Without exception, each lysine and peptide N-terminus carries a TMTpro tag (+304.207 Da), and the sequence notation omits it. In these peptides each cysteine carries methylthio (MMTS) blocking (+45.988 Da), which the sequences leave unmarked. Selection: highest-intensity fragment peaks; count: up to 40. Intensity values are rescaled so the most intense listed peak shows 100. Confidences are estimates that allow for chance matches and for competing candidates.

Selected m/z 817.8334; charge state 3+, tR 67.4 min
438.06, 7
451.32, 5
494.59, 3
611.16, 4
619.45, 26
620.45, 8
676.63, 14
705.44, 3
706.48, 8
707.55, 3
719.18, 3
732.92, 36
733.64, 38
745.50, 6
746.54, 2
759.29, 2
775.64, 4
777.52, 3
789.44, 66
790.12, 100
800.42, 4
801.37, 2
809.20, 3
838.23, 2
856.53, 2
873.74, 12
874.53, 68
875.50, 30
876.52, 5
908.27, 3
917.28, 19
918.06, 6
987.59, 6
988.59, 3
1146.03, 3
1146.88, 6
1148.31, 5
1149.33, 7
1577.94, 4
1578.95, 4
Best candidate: KSPPTTMLLPASPAK
How sure: confident, 99%
Elemental formula: C93[13C]21H194N20[15N]6O29S
Error: +1.3 ppm
Share of listed intensity explained: 60%
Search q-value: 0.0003
Protein's organism: Homo sapiens
Matched peaks: 451.32 -> y1, 494.59 -> y7++, 619.45 -> y3, 620.45 -> y3 isotope, 676.63 -> b7++, 706.48 -> y4, 707.55 -> y4 isotope, 732.92 -> b8++, 777.52 -> y5, 789.44 -> b9++, 838.23 -> b10++, 856.53 -> y6-H2O, 873.74 -> b11++, 874.53 -> y6, 875.50 -> y6 isotope, 917.28 -> b12++, 987.59 -> y7, 988.59 -> y7 isotope, 1577.94 -> b9, 1578.95 -> b9 isotope

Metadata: Species of origin: Homo sapiens. Recorded for this sample: strain: neuroblastoma cell line expressing inducible ALK-BirA*; material: cells; extract: streptavidin pull-down of biotinylated proteins. The digest was prepared with trypsin. Recorded with CID fragmentation (instrument: Orbitrap Fusion Lumos). Low-resolution MS/MS; allow 0.5 m/z on fragment masses.